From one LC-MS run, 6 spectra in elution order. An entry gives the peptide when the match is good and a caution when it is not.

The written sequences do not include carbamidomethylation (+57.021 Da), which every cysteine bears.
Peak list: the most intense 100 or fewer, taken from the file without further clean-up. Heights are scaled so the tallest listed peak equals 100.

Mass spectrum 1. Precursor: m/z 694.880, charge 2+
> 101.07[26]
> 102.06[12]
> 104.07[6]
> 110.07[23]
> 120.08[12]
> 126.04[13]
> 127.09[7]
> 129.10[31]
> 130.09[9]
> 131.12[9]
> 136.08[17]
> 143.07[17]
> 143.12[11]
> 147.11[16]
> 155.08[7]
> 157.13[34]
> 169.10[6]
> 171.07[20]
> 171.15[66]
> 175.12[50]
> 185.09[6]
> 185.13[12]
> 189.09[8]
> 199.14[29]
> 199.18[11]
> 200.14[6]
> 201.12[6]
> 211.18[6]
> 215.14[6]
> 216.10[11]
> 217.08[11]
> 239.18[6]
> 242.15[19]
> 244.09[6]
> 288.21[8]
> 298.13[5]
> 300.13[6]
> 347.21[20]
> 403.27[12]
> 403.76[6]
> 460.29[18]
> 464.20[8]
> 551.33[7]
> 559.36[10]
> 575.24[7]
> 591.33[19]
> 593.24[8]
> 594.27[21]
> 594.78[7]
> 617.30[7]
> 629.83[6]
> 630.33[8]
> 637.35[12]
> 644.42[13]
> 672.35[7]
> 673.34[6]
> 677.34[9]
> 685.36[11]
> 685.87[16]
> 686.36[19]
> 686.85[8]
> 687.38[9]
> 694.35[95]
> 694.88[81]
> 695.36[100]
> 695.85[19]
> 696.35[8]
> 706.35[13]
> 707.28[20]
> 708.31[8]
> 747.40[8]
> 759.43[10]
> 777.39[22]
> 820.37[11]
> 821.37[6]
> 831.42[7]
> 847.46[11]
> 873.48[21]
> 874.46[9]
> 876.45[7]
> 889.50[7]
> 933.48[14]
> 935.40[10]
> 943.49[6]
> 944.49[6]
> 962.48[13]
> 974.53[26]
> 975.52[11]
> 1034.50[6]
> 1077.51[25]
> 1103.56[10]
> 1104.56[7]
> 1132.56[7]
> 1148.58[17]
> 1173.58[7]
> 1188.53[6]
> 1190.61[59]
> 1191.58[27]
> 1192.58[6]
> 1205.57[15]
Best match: VVSETNDTK(fo)VLR (prob. 90%)
Ions assigned: p++ at 694.88 | a2 at 171.15 | y10 at 1190.61 | y1 at 175.12 | b2 at 199.14 | y8 at 974.53 | y7 at 873.48 | p-NH3++ at 686.36 | p-H2O++ at 685.87 | y5 at 644.42 | E immonium at 102.06 | y9 at 1103.56 | y6 at 759.43 | y2 at 288.21 | y9 M+1 at 1104.56 | y10-NH3 at 1173.58

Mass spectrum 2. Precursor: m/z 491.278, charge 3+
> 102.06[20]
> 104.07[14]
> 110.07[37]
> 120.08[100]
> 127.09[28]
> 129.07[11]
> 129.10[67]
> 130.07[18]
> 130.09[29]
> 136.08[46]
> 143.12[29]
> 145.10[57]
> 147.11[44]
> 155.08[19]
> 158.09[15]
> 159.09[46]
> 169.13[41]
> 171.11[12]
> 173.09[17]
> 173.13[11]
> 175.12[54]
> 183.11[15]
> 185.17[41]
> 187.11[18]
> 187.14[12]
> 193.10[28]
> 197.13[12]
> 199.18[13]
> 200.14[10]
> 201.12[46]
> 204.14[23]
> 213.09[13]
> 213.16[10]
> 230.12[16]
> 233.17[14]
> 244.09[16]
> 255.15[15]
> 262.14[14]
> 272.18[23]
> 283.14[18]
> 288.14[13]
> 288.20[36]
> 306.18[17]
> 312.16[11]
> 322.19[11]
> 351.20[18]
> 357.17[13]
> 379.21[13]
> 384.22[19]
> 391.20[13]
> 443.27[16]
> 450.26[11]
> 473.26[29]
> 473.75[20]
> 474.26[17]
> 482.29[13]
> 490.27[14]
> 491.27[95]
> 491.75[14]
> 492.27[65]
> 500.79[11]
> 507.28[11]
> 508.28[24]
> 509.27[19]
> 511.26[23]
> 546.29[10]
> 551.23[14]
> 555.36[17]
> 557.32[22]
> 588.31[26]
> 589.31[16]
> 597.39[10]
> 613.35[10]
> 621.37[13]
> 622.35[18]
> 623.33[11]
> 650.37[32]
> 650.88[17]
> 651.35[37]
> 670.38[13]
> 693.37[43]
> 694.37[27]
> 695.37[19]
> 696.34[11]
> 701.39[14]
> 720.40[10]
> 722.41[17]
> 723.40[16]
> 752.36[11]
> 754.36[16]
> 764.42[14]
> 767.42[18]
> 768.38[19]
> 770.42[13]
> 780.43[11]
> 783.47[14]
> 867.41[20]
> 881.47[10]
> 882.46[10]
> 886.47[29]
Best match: TAWLDGK(me)HVVFGK (prob. 85%); or none of these (prob. 15%)
Ions assigned: F immonium at 120.08 | y1-H2O at 129.10 | a2 at 145.10 | W immonium at 159.09 | y1 at 147.11 | H immonium at 110.07 | y11++ at 650.37 | y1-NH3 at 130.09 | y2 at 204.14 | y10++ at 557.32 | b2-H2O at 155.08 | y3 at 351.20 | y2-NH3 at 187.11 | b2 at 173.09 | y8++ at 443.27 | y9++ at 500.79 | y4 at 450.26

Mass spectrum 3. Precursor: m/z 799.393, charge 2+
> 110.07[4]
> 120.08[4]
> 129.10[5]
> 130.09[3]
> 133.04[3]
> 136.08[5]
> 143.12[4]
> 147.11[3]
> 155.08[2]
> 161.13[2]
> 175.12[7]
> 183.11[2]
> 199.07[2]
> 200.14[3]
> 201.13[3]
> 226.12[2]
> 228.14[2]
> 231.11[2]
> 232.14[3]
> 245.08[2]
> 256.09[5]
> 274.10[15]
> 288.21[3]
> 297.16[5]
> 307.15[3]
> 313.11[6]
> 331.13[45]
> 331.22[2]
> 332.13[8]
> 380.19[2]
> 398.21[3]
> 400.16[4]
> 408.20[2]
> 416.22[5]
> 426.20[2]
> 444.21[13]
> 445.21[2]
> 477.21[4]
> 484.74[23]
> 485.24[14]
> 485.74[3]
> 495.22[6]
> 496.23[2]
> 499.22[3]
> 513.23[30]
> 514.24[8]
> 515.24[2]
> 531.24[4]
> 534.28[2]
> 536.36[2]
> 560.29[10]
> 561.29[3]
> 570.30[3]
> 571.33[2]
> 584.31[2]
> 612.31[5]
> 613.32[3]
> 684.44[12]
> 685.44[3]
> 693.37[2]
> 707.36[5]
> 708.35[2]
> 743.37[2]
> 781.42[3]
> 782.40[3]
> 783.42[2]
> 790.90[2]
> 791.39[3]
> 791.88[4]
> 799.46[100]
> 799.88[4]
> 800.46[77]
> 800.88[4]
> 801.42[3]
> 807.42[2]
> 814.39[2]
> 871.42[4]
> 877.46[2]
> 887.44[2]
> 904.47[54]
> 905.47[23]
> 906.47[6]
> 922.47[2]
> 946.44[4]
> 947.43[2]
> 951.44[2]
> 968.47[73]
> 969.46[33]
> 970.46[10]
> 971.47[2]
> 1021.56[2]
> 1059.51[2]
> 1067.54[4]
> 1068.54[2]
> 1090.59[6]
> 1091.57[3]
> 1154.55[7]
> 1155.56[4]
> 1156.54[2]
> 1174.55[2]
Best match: (fo)-STGGISVPGPM(ox)GPSGPR (prob. 80%); or (fo)-STGGISVPGP(ox)MGPSGPR (prob. 5%)
Ions assigned (best match): y10 at 968.47 | y10-CH4SO at 904.47 | b4 at 331.13 | y10 M+1 at 969.46 | b6-H2O at 513.23 | y10-CH4SO M+1 at 905.47 | y10++ at 484.74 | b3 at 274.10 | y10++ M+1 at 485.24 | b5 at 444.21 | y10 M+2 at 970.46 | b6-H2O M+1 at 514.24 | b4 M+1 at 332.13 | y12 at 1154.55 | y1 at 175.12 | y10-CH4SO M+2 at 906.47 | b4-H2O at 313.11 | a5 at 416.22 | b3-H2O at 256.09 | b7-H2O at 612.31 | b6 at 531.24 | y11 at 1067.54 | y12 M+1 at 1155.56 | y9 at 871.42 | y6 at 570.30 | y10++ M+2 at 485.74 | b7-H2O M+1 at 613.32 | internal IS at 201.13 | y4-H2O at 398.21 | y10-NH3 at 951.44 | y11 M+1 at 1068.54 | b5 M+1 at 445.21 | internal PG at 155.08 | b2-H2O at 199.07 | y11++ at 534.28 | y8 at 814.39 | y9-CH4SO at 807.42 | b6-H2O M+2 at 515.24 | internal IS-H2O at 183.11 | y10 M+3 at 971.47 | b5-H2O at 426.20 | internal GGI at 228.14

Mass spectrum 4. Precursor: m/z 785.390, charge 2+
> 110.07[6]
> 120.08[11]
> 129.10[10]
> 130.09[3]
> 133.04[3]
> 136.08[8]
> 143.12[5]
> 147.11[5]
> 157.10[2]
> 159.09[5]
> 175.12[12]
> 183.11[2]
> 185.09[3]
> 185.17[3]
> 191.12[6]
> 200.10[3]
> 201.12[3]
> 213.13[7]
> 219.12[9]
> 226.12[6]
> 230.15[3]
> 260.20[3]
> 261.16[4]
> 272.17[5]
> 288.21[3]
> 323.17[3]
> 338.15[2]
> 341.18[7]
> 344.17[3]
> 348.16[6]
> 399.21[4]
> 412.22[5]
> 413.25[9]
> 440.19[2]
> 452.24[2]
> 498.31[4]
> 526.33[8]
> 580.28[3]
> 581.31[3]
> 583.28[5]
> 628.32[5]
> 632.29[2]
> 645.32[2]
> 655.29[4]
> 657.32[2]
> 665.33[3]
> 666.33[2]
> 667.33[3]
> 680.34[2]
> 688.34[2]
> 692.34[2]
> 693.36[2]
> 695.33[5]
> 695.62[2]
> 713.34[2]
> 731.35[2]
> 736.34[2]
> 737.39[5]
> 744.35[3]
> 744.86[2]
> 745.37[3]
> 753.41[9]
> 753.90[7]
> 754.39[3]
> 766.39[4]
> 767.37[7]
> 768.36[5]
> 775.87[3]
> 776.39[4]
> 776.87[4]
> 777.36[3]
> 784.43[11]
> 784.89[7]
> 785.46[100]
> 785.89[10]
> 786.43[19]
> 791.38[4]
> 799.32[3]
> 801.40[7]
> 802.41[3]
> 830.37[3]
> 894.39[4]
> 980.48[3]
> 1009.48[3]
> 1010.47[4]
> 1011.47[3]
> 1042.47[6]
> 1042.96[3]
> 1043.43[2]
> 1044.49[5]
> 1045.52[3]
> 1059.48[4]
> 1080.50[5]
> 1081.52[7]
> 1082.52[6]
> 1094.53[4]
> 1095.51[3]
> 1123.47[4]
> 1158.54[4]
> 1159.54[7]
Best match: (fo)-LAQANGWGVM(ox)VSHR (prob. 90%)
Ions assigned: y1 at 175.12 | b2 at 213.13 | b3 at 341.18 | y7 at 801.40 | H immonium at 110.07 | b4 at 412.22 | W immonium at 159.09 | b6 at 583.28 | y9 at 1044.49 | y3 at 399.21 | p-NH3++ at 776.87 | p-H2O++ at 776.39 | y10 at 1158.54 | y7 M+1 at 802.41 | b3-H2O at 323.17 | y5 at 645.32

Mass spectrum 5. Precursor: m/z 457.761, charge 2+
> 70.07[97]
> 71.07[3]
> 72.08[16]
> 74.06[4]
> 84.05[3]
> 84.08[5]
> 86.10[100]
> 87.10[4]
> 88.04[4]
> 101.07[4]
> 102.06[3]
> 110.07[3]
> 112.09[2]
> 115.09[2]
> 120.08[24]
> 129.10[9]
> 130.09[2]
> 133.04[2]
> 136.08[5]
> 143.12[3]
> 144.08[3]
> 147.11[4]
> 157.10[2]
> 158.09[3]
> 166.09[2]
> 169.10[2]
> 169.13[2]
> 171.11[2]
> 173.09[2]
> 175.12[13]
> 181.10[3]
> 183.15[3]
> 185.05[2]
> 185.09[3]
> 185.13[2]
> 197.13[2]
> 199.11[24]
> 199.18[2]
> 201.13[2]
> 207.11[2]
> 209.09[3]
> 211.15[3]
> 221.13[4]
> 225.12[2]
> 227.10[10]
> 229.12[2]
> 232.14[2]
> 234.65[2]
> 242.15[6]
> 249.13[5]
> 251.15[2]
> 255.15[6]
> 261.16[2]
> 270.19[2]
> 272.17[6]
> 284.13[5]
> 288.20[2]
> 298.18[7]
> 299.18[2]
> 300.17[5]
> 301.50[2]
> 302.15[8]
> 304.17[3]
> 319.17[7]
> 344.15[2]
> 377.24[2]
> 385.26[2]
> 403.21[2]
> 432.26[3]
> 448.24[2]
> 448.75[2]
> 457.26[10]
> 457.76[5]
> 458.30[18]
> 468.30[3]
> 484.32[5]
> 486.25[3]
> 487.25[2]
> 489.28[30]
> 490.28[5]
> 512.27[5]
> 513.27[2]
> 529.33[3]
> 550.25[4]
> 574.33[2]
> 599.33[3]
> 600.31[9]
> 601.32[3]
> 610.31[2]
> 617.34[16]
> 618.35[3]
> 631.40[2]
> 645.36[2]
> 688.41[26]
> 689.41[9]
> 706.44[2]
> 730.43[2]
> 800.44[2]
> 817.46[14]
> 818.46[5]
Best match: (fo)-GVLQGLSGR (prob. 85%); or none of these (prob. 15%)
Ions assigned: L/I immonium at 86.10 | y5 at 489.28 | y6 at 617.34 | V immonium at 72.08 | y1 at 175.12 | y6-NH3 at 600.31 | y3-NH3 at 302.15 | b3 at 298.18 | y3 at 319.17 | y6-H2O++ at 300.17 | y5 M+1 at 490.28 | p++ at 457.76 | L/I immonium M+1 at 87.10 | Q immonium at 101.07 | y4 at 432.26 | y6 M+1 at 618.35 | y6-H2O at 599.33 | Q-NH3 immonium at 84.05 | y1-NH3 at 158.09 | b2 at 185.09 | R-NH3 immonium at 112.09 | y2 at 232.14 | y7 at 730.43 | p-H2O++ at 448.75 | a2 at 157.10

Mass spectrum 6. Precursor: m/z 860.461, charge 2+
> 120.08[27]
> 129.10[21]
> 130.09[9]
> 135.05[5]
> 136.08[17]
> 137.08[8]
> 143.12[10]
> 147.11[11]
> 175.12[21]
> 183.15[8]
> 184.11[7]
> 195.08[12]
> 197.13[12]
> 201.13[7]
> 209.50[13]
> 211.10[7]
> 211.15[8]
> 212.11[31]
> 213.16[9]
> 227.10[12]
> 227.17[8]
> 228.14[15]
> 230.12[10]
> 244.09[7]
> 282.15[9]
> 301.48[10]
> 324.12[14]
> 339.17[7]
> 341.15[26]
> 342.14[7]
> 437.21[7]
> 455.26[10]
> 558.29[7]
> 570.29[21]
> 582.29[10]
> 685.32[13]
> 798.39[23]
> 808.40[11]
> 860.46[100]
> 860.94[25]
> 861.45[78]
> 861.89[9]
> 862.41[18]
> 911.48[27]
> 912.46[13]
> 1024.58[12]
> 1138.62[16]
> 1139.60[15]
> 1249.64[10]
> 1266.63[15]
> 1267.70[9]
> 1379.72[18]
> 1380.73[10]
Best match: no reliable match

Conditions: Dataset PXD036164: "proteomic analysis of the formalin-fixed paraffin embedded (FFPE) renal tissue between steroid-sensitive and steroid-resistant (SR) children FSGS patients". The origin of the sample is Homo sapiens. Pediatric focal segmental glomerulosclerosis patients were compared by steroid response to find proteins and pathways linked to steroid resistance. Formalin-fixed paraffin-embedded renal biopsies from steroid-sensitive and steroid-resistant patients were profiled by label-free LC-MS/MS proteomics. FFPE sections deparaffinized (xylene, ethanol series), lysed/reduced/alkylated at 99°C, trypsin digested, C18 desalted; EASY-nLC 1200 C18 75 min gradient on Q Exactive HF-X, DDA, HCD. Recorded for this sample: material: kidney biopsy, formalin-fixed paraffin-embedded; clinical group: focal segmental glomerulosclerosis (children). The proteins underwent trypsin digestion. Fragmentation by HCD.